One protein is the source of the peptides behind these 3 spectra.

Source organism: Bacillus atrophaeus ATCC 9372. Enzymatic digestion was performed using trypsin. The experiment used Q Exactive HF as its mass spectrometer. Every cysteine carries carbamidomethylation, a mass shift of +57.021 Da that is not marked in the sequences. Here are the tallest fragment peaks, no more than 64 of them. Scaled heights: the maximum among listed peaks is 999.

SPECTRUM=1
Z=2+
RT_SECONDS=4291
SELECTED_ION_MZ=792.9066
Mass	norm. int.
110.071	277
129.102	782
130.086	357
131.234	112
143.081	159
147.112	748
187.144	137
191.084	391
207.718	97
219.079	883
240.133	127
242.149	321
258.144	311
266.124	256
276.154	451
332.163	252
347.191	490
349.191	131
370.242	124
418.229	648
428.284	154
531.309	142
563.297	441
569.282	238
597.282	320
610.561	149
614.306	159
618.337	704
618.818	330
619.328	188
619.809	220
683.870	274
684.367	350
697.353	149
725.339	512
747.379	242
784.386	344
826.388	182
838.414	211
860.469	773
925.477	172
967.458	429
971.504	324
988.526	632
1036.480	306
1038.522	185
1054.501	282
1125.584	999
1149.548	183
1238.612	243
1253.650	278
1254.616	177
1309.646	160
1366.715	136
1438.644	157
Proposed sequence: SMIQHQLESIAAEK, probability 99%
Marked peaks: 110.071 [H immonium], 129.102 [y1-18], 130.086 [y1-17], 143.081 [internal AA], 147.112 [y1], 191.084 [a2], 219.079 [b2], 242.149 [internal IQ], 258.144 [y2-18], 266.124 [internal QH], 276.154 [y2], 332.163 [b3], 347.191 [y3], 418.229 [y4], 531.309 [y5], 563.297 [y10^2], 569.282 [a5], 597.282 [b5], 618.337 [y6], 618.818 [y11-17^2], 619.809 [b11^2], 683.870 [y12^2], 684.367 [y12^2 13C], 725.339 [b6], 747.379 [y7], 784.386 [precursor-17^2], 838.414 [b7], 860.469 [y8], 967.458 [b8], 971.504 [y9-17], 988.526 [y9], 1036.480 [b9-18], 1054.501 [b9], 1125.584 [y10], 1238.612 [b11], 1253.650 [y11], 1309.646 [b12], 1366.715 [y12]

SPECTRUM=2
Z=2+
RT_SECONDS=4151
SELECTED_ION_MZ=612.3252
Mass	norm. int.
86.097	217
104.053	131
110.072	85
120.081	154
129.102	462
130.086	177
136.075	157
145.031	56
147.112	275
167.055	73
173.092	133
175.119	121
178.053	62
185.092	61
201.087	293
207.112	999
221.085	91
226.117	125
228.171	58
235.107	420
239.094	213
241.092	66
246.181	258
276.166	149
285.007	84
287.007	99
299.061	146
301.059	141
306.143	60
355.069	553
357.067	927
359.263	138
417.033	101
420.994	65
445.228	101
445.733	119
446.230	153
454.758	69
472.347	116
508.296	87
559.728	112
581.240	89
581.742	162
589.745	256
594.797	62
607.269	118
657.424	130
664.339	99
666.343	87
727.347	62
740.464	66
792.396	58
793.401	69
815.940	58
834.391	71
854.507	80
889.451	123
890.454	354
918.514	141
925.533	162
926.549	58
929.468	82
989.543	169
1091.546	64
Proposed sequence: SFANM(ox)NALIVK, probability 99%
Marked peaks: 86.097 [L/I immonium], 104.053 [M immonium], 120.081 [F immonium], 129.102 [y1-18], 130.086 [y1-17], 147.112 [y1], 207.112 [a2], 228.171 [y2-18], 235.107 [b2], 246.181 [y2], 306.143 [b3], 359.263 [y3], 472.347 [y4], 657.424 [y6], 740.464 [y7-64], 854.507 [y8-64], 918.514 [y8], 989.543 [y9]

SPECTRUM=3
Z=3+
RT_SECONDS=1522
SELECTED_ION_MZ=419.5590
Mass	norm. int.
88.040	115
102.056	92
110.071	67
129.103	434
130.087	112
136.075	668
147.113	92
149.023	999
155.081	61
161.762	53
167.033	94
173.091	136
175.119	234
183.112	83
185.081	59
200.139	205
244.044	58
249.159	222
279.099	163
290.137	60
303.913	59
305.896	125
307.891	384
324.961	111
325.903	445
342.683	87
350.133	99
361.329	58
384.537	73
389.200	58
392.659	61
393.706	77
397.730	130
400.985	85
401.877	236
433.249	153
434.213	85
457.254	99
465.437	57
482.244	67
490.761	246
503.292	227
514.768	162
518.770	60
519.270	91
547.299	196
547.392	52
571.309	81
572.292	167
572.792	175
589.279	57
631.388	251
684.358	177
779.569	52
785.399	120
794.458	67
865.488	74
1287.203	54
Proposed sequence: LYDAYKEAKR, probability 99%
Marked peaks: 88.040 [D immonium], 102.056 [E immonium], 136.075 [Y immonium], 175.119 [y1], 249.159 [a2], 350.133 [internal YDA], 397.730 [y6^2], 433.249 [y7^2], 482.244 [y8-17^2], 490.761 [y8^2], 503.292 [y4], 572.292 [y9^2], 572.792 [y9^2 13C], 631.388 [y5], 794.458 [y6], 865.488 [y7]

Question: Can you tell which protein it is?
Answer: Glycine--tRNA ligase beta subunit (glyS, A0ABM5LYU8).

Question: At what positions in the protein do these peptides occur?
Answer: SMIQHQLESIAAEK (221-234), LYDAYKEAKR (602-611), SFANMNALIVK (669-679).

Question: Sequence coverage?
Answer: Coverage: 35 of 679 residues, 5%.